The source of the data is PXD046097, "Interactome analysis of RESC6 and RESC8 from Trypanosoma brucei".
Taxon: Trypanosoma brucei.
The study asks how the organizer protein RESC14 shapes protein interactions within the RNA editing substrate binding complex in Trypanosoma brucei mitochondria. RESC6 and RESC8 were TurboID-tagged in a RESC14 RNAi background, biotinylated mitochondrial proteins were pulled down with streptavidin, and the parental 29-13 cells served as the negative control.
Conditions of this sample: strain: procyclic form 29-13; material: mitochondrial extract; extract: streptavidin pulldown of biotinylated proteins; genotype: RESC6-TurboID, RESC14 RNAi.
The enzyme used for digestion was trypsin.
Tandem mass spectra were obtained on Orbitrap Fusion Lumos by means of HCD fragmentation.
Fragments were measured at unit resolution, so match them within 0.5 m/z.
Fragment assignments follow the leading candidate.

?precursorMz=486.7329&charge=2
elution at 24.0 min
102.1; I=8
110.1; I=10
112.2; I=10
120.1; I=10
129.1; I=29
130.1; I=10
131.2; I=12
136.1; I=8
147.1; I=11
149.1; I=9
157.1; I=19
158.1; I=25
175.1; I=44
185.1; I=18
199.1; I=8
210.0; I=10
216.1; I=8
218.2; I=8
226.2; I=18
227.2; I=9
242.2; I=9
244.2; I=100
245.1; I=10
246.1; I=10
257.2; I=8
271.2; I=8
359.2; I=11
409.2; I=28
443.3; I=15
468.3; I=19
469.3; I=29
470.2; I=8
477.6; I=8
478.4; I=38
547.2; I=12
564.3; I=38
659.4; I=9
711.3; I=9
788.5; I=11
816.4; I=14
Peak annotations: y2-H2O = 244.2, y1 = 175.1, b4 = 564.3, a1 = 129.1, y3 = 409.2, y1-NH3 = 158.1, y1-H2O = 157.1, y6 = 816.4, b4-NH3 = 547.2, F immonium = 120.1, b5 = 711.3, precursor-H2O^2 = 477.6, Y immonium = 136.1
Suggested sequence: RYEDFSR (99%)
Modifications: none
Mass error: +5.3 ppm
Bond coverage: 4 of 6